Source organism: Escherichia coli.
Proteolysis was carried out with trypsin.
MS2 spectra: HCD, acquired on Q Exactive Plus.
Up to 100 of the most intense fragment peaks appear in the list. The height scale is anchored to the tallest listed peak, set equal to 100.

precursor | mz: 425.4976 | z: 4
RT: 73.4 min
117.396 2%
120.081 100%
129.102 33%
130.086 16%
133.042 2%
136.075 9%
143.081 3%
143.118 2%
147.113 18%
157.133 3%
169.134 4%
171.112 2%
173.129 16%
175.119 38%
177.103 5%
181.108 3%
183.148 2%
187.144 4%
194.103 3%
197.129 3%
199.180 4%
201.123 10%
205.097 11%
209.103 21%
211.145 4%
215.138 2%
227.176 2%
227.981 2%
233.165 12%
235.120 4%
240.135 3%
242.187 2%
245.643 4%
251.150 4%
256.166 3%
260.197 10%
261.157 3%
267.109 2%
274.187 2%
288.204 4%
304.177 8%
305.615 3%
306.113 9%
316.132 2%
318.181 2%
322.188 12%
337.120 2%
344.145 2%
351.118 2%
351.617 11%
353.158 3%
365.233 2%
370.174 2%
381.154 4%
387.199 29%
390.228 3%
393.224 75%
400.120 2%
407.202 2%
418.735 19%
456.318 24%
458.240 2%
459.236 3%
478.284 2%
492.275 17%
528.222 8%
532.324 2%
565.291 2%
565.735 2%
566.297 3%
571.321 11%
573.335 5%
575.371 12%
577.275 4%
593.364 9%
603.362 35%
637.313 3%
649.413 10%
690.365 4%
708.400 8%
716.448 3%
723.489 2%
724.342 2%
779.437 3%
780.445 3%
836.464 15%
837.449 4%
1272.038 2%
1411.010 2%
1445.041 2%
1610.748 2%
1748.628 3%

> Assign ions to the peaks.
147.113 (y1 +K); 260.197 (y2 +L); 456.318 (y4 +PV); 708.400 (y6 +DH); 779.437 (y7 +A); 390.228 (y7++); 836.464 (y8 +G); 418.735 (y8++); 492.275 (y9++ +F); 209.103 (b2 +HA); 322.188 (b3 +I); 393.224 (b4 +A); 245.643 (b5++ +P); 603.362 (b6 +L); 716.448 (b7 +L); 129.102 (y1-H2O); 130.086 (y1-NH3); 242.187 (y2-H2O); 304.177 (b3-H2O); 181.108 (a2); 365.233 (a4); 169.134 (internal PV-CO); 177.103 (internal FG-CO); 183.148 (internal PL-CO); 197.129 (internal PV); 199.180 (internal LL-CO); 205.097 (internal FG); 211.145 (internal PL); 227.176 (internal LL); 235.120 (internal HP); 256.166 (internal AIA); 318.181 (internal LFG); 381.154 (internal GADH); 120.081 (imm. F)

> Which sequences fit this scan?
  HAIAPLLFGADHPVLK (prob. 99%)

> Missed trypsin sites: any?
The peptide contains none.

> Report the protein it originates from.
Aromatic-amino-acid aminotransferase (tyrB, P04693), residues 77 to 92.

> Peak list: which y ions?
y1, y2, y4, y6, y7, y8 and y9.